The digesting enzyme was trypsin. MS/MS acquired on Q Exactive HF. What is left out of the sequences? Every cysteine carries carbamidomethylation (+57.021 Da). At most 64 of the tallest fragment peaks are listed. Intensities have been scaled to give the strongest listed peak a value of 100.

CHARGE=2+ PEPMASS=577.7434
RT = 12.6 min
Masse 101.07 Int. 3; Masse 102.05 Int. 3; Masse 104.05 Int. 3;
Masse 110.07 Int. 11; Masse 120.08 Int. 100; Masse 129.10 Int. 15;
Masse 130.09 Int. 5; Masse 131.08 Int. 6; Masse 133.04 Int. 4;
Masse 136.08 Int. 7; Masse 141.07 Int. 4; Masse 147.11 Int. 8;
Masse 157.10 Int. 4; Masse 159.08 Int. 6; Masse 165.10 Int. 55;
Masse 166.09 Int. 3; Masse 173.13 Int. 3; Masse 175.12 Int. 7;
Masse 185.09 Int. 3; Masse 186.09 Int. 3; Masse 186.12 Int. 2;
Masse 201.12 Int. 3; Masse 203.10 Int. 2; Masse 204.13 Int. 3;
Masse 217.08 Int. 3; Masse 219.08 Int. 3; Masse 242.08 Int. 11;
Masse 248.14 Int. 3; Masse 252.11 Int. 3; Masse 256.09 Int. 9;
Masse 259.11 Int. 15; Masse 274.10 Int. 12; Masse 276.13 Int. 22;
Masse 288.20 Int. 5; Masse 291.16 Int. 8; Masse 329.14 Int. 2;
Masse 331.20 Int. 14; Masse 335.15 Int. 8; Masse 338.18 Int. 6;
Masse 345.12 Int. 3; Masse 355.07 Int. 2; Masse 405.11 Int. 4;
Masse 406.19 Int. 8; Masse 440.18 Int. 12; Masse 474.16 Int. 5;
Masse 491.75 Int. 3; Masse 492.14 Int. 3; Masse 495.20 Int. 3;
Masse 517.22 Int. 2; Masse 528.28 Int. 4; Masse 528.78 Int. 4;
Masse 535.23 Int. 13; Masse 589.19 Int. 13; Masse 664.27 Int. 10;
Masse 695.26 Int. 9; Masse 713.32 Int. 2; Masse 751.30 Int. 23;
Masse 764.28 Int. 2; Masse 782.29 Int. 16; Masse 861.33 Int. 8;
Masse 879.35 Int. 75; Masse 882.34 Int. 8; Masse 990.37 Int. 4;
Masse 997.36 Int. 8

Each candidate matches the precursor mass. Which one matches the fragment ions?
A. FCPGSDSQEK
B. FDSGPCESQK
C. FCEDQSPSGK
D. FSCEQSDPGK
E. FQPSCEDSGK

E. b and y ions matched: 2 for A, 1 for B, 3 for C, 2 for D and 10 for E.

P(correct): 0.99
Peak labels: Imm-F = 120.08, y8 = 879.35, b2 = 276.13, y7 = 782.29, b2-NH3 = 259.11, y1-H2O = 129.10, y5 = 535.23, int. PSCED = 589.19, y8++ = 440.18, y6 = 695.26, y1 = 147.11, y4 = 406.19, y3 = 291.16, y8-H2O = 861.33, int. PSCE = 474.16, y1-NH3 = 130.09, int. PS-CO = 157.10, Imm-C(cam) = 133.04, int. CED = 405.11, y9-H2O++ = 495.20, Imm-E = 102.05, y2 = 204.13, Imm-Q = 101.07, a2 = 248.14, int. SCED = 492.14, int. PSC = 345.12, int. PS = 185.09, y7-H2O = 764.28, y5-H2O = 517.22, y2-H2O = 186.12